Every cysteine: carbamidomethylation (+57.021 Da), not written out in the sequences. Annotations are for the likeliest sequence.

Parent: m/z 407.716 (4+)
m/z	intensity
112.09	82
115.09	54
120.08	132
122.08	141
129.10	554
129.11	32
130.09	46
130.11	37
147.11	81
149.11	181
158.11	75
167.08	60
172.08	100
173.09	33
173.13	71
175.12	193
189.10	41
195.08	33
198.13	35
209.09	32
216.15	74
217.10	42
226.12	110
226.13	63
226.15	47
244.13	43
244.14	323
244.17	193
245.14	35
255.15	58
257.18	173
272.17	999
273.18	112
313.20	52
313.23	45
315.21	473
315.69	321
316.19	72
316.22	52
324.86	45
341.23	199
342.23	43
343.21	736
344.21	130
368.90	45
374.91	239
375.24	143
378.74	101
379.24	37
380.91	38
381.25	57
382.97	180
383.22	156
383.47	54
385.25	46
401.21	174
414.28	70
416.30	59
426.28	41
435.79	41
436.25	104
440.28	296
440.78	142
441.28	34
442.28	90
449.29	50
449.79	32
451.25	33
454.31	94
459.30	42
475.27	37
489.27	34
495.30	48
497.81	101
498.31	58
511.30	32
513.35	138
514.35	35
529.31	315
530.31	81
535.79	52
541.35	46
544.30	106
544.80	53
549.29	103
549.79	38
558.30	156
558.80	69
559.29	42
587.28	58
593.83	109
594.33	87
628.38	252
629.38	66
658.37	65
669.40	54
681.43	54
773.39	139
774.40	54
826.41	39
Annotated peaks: no assignments
Likeliest peptide: not identified
Neutral mass: 1626.835 Da

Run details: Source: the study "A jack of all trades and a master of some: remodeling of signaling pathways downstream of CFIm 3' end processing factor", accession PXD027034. The sample was sourced from Homo sapiens. Sample details: material: cultured cells (cell line). Note that the instrument was Q Exactive HF. The fragment scans are low resolution (about ±0.5 m/z).